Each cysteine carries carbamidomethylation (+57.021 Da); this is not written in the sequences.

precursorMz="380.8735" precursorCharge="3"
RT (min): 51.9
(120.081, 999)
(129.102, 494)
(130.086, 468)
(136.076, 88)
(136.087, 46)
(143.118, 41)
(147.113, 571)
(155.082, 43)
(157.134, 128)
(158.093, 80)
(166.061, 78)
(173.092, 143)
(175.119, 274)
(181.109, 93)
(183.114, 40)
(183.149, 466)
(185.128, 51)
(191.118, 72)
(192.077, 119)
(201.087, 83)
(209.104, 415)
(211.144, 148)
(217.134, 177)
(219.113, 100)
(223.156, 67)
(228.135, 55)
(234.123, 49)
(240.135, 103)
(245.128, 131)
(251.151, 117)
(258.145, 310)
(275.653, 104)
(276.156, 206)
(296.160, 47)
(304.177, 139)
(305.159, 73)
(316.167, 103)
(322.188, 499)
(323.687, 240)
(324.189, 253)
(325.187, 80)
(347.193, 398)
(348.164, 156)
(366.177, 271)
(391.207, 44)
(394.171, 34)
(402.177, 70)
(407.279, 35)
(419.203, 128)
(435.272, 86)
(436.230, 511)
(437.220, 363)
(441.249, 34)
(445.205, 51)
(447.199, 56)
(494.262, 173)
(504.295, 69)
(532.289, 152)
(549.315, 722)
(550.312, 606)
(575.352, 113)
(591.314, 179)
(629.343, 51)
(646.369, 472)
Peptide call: LAHLDPFAEK
P(correct): 99%
Other contenders: nothing close
Modified residues: none | Theoretical neutral mass: 1139.5975 Da | Precursor error: +1.0 ppm | Cleavages seen: 8 of 9 | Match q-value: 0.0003 | Source protein: EF-hand domain-containing protein (TDE_2178, Q73KN9) | Protein's organism: Treponema denticola | Order not fixed by the main ion series: L1-A2
Identified fragments: [(120.081, "immonium F"), (129.102, "y1-18"), (130.086, "y1-17"), (147.113, "y1"), (157.134, "a2"), (185.128, "b2"), (258.145, "y2-18"), (275.653, "b5(2+)"), (276.156, "y2"), (296.160, "y5(2+)"), (304.177, "b3-18"), (316.167, "int PFA"), (322.188, "b3"), (347.193, "y3"), (366.177, "int HLD"), (407.279, "a4"), (435.272, "b4"), (445.205, "int PFAE"), (494.262, "y4"), (532.289, "b5-18"), (591.314, "y5"), (629.343, "b6-18")]

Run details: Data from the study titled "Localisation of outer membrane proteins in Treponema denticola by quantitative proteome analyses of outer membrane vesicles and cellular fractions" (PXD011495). The sample under study is from Treponema denticola ATCC 35405. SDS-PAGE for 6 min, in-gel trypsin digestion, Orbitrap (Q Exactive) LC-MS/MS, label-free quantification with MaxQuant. Conditions of this sample: strain: ATCC 35405. Proteins were subjected to digestion with trypsin. Note that the data were acquired on Q Exactive with HCD fragmentation.